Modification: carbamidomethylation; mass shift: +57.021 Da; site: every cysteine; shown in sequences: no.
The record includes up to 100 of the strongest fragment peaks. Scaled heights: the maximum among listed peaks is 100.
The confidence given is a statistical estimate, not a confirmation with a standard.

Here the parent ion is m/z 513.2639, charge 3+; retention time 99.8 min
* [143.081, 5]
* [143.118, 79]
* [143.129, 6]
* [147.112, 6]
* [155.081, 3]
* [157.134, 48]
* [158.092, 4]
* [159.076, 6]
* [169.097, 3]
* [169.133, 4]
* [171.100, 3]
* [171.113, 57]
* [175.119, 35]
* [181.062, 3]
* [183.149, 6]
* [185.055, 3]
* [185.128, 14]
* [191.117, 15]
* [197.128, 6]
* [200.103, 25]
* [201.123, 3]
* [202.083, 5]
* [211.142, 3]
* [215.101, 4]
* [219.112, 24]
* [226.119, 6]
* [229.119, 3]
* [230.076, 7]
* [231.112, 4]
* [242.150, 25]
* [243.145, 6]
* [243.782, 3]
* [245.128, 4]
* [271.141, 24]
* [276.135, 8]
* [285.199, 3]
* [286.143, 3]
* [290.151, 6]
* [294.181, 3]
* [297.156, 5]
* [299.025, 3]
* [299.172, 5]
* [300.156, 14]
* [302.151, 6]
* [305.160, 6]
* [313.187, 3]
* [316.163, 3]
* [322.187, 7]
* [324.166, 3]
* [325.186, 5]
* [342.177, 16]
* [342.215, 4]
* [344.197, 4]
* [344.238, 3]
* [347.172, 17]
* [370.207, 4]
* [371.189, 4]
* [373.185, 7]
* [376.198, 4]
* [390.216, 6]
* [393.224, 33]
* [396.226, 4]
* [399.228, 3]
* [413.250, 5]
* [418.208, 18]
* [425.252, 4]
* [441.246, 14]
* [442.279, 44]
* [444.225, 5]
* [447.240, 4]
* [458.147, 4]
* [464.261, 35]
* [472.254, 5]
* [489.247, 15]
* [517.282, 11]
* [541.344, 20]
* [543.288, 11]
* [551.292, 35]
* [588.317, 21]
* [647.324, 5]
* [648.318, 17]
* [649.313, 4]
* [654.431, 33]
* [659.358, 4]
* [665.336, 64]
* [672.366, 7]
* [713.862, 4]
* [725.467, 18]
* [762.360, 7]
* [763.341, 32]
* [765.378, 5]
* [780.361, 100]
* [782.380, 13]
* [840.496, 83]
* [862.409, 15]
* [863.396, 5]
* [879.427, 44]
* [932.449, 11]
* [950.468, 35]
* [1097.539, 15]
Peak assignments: 175.12 y_1 +R; 322.19 y_2 +F; 393.22 y_3 +A; 464.26 y_4 +A; 551.29 y_5 +S; 665.34 y_6 +N; 780.36 y_7 +D; 879.43 y_8 +V; 950.47 y_9 +A; 1097.54 y_10 +F; 171.11 b_2 +AV; 242.15 b_3 +A; 313.19 b_4 +A; 370.21 b_5 +G; 441.25 b_6 +A; 588.32 b_7 +F; 659.36 b_8 +A; 158.09 y_1-NH3; 305.16 y_2-NH3; 376.20 y_3-NH3; 447.24 y_4-NH3; 647.32 y_6-H2O; 324.17 y_6-H2O++; 762.36 y_7-H2O; 763.34 y_7-NH3; 862.41 y_8-NH3; 932.45 y_9-H2O; 143.12 a_2; 342.22 a_5; 413.25 a_6; 143.08 internal-AA; 159.08 internal-SA; 191.12 internal-AF-CO; 200.10 internal-AAG; 202.08 internal-NS; 215.10 internal-VD; 219.11 internal-AF; 230.08 internal-DN; 271.14 internal-AAGA; 276.14 internal-GAF; 290.15 internal-AFA; 299.17 internal-VAAG; 347.17 internal-AGAF
Sequence: AVAAGAFAVDNSAAFR - firm
Formula: C68H104N20O21 | Calculated mass: 1536.7685 Da | Error: +0.9 ppm | Bond coverage: 14 of 15 | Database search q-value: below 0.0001 | Neutral mass: 1536.770 Da
Further peaks fit a co-eluting peptide: AIDALVPIGR (2+), giving 185.13 b_2; 300.16 b_3; 442.28 y_4; 541.34 y_5; 654.43 y_6; 725.47 y_7; 840.50 y_8

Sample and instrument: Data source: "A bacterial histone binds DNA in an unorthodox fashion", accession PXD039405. The sample: organism: Bdellovibrio bacteriovorus; material: cells; extract: whole cell extract; method: Q Exactive, HCD, 120 min gradient. The proteins were cleaved with trypsin. Fragmentation type: HCD.